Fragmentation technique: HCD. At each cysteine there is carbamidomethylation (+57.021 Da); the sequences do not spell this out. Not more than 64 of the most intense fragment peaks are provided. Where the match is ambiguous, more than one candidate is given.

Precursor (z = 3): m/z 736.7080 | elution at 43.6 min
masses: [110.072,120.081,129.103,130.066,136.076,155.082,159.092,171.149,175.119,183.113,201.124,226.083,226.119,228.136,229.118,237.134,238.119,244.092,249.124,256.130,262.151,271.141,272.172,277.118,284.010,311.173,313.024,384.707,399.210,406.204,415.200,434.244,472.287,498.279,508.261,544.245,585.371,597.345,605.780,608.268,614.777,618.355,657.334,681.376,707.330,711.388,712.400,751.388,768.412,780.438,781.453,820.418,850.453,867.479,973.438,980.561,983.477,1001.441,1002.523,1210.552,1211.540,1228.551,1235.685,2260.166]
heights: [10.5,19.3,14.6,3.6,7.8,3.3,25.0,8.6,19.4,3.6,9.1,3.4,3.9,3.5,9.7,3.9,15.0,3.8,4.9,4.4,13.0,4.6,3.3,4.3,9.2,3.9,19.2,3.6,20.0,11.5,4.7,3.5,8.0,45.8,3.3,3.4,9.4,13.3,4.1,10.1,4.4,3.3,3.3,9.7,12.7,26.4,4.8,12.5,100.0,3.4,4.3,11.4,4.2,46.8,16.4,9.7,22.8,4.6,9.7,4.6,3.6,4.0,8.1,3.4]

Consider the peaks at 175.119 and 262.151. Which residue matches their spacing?
That is a gap of 87.032, so it matches serine (S) (residue mass 87.032).

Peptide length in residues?
Residue count: 20.

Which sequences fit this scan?
LDWEDKDAPGTLVGNVVHSR (prob. 0.99)

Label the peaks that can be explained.
- H immonium, 110.072
- PG internal, 155.082
- W immonium, 159.092
- y1, 175.119
- a2, 201.124
- APG internal, 226.119
- b2, 229.118
- VH internal, 237.134
- PGT-H2O internal, 238.119
- PGT internal, 256.130
- y2, 262.151
- VGN internal, 271.141
- y7++, 384.707
- y3, 399.210
- b3, 415.200
- y8++, 434.244
- y4, 498.279
- b4, 544.245
- y5, 597.345
- b11++, 614.777
- y6, 711.388
- y7-NH3, 751.388
- y7, 768.412
- y8-NH3, 850.453
- y8, 867.479
- y9, 980.561
- b11, 1228.551
- y12, 1235.685

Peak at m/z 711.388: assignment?
The peak at m/z 711.388 belongs to y6, i.e. the last 6 residues (NVVHSR), charge 1+.

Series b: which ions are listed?
b2, b3, b4 and b11.

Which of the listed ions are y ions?
y1, y2, y3, y4, y5, y6, y7, y8, y9 and y12.